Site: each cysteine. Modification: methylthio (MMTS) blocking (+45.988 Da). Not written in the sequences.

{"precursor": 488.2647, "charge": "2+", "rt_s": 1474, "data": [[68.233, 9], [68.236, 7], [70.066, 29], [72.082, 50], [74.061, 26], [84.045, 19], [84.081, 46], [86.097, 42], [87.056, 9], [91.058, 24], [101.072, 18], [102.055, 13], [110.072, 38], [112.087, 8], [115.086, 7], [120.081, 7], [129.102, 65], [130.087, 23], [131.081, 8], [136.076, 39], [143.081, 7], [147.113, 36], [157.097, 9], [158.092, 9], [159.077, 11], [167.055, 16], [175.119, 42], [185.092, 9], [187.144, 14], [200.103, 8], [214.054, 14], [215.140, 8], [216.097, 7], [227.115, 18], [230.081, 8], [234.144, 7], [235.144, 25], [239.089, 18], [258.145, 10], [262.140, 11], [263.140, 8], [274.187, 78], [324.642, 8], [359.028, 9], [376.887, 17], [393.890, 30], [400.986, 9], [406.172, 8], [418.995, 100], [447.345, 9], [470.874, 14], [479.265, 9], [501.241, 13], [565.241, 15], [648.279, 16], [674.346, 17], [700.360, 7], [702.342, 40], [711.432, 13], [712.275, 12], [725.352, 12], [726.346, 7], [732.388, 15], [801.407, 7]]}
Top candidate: SRIESEVR, probability 90%
Chemical formula: C39H70N14O15
Error: +0.3 ppm
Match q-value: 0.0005
From protein: Centromere/kinetochore protein zw10 homolog (ZW10, O43264)
Residues: 75-82
Species: Homo sapiens
Precursor neutral mass: 974.515 Da
Order not shown by the fragments: S1-R2, I3-E6
Fragment ions: y1 175.119 | y2 274.187 | y6 732.388 | b6 702.342 | b7 801.407 | y1-NH3 158.092 | b2-NH3 227.115 | a6 674.346 | immonium V 72.082 | immonium E-H2O 84.045 | immonium L/I 86.097 | immonium E 102.055 | immonium R-NH3 112.087

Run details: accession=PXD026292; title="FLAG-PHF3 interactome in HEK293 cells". The biological material was derived from Homo sapiens. Sample conditions: strain: HEK293T; material: cells (anti-FLAG immunoprecipitate); time: 48 h after transfection. Peptides were generated by digestion with trypsin. Run on Q Exactive, fragmented with HCD.